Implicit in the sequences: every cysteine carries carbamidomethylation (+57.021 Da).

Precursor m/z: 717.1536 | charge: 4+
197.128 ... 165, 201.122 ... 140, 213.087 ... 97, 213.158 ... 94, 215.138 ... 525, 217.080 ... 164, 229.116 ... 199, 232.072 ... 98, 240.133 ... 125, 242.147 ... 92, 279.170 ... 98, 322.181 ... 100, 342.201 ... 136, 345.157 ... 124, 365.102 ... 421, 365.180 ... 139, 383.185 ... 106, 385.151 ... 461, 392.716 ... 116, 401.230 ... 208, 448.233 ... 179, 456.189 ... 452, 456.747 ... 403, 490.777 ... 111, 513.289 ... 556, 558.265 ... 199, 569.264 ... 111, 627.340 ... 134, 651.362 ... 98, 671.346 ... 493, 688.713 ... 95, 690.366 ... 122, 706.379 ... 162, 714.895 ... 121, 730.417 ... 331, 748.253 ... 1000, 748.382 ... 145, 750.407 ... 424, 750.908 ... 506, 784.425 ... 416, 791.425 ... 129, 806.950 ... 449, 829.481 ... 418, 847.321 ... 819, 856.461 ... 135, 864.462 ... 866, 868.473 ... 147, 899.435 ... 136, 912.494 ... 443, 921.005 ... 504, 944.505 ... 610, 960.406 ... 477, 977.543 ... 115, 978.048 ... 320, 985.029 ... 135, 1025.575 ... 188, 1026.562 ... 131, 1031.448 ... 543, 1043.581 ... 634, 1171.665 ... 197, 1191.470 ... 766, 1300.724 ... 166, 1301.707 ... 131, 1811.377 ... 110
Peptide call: KYEHLLQLLDLAQEKVDVANRLEK
Chance of being right: 99%
Mods: none
Calculated monoisotopic mass: 2864.5760 Da
Error: +3.2 ppm
Share of listed intensity explained: 51%
Bond coverage: 15 of 23
Protein: Periplakin (PPL, O60437)
Taxon: Homo sapiens
Neutral mass: 2864.585 Da
Order taken from the database: K1-H4, A19-K24
Fragment assignments:
201.122 → internal LD-CO
229.116 → internal LD
242.147 → internal LQ
342.201 → internal LLD
392.716 → b6^2
448.233 → b7-NH3^2
456.747 → b7^2
513.289 → b8^2
558.265 → b4
627.340 → b10^2
671.346 → b5
706.379 → y12-NH3^2
714.895 → y12^2
730.417 → y6
750.407 → y13^2
750.908 → y13^2 13C
784.425 → b6
806.950 → y14^2
829.481 → y7
864.462 → y15^2
912.494 → b7
921.005 → y16^2
944.505 → y8
977.543 → y17^2
1025.575 → b8
1026.562 → y9-NH3
1043.581 → y9
1171.665 → y10
1300.724 → y11

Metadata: Sample origin: Homo sapiens. Conditions of this sample: material: urine; method: MStern blot, Q Exactive, 75 min gradient, DDA. Proteins were cut into peptides with trypsin. MS/MS fragmentation: HCD.